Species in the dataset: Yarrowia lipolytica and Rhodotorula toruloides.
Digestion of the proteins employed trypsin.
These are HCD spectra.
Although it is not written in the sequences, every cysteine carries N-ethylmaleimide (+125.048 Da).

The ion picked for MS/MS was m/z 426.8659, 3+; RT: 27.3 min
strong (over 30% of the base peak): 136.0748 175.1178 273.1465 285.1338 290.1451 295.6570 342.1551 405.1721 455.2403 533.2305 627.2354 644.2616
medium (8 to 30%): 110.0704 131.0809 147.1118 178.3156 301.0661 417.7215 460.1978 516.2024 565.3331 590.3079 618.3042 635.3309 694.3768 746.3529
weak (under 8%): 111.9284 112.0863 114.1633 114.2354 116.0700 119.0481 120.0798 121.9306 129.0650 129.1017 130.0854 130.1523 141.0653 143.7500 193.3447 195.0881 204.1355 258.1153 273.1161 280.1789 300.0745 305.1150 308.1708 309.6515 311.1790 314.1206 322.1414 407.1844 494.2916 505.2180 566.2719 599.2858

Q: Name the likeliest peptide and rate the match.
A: FHGIYQQDDR - 0.99

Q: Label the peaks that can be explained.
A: 110.0704 = Imm-H, 112.0863 = Imm-R-17, 120.0798 = Imm-F, 136.0748 = Imm-Y, 175.1178 = y1, 195.0881 = internal-HG, 258.1153 = y4-18^2, 273.1161 = y2-17, 285.1338 = b2, 290.1451 = y2, 308.1708 = internal-HGI, 309.6515 = b5^2, 322.1414 = y5-18^2, 342.1551 = b3, 405.1721 = y3, 455.2403 = b4, 516.2024 = y4-17, 533.2305 = y4, 566.2719 = y9^2, 590.3079 = a5, 618.3042 = b5, 644.2616 = y5-17, 746.3529 = b6

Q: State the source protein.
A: assimilatory sulfite reductase (NADPH) (FGENESH: predicted gene_1.333, A0A0K3C730, Rhodotorula toruloides), residues 1049 to 1058 (not unique: other genes encoding it, 3).

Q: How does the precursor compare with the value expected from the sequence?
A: Expected m/z 426.8669; deviation -2.4 ppm.

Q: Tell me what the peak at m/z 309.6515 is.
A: Identity of m/z 309.6515: b5^2 - the first 5 residues (FHGIY), charge 2+.